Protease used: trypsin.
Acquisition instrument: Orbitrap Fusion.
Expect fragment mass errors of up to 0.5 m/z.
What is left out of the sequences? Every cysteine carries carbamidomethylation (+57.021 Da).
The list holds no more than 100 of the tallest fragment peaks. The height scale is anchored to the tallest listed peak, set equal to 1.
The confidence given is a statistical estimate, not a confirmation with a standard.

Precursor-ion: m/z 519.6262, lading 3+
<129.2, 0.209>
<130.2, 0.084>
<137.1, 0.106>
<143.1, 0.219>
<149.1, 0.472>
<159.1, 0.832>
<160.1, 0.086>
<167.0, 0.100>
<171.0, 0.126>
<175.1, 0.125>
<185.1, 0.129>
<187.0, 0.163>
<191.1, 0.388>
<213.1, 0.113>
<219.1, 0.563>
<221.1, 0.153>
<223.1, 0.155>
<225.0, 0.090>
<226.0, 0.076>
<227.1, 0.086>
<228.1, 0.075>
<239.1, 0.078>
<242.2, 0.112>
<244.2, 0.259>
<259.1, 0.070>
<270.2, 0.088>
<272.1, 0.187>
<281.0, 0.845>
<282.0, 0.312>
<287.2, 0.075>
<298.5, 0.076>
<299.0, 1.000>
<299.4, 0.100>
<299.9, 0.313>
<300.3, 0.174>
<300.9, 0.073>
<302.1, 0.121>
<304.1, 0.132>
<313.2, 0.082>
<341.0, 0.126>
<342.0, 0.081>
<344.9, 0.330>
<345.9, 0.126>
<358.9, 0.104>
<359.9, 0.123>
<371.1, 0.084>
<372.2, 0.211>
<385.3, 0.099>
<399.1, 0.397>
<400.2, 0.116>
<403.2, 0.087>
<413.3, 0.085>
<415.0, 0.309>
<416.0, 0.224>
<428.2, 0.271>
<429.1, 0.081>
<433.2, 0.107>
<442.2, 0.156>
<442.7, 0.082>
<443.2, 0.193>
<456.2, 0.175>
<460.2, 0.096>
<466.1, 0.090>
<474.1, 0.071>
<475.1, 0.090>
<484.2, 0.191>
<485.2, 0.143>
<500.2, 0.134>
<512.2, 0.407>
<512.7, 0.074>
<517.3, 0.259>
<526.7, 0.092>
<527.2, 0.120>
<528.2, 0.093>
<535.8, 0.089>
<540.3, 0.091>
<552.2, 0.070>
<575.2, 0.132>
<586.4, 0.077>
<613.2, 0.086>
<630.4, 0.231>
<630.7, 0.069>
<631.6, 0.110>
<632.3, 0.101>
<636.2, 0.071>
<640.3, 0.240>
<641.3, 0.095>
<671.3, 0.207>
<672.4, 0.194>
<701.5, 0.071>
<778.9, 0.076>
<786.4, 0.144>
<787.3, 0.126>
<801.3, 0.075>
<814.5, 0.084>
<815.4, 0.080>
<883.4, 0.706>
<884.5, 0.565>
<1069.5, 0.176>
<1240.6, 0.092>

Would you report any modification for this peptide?
No reportable modification.

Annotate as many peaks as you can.
  244.2 y2
  372.2 y3
  671.3 y5
  786.4 y6
  883.4 y7
  442.2 y7++
  1069.5 y8
  535.8 y8++
  219.1 b2
  191.1 a2
  460.2 a5
  159.1 imm W

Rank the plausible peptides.
  FAVGLWPDWLKPK (99%)

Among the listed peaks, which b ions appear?
b2.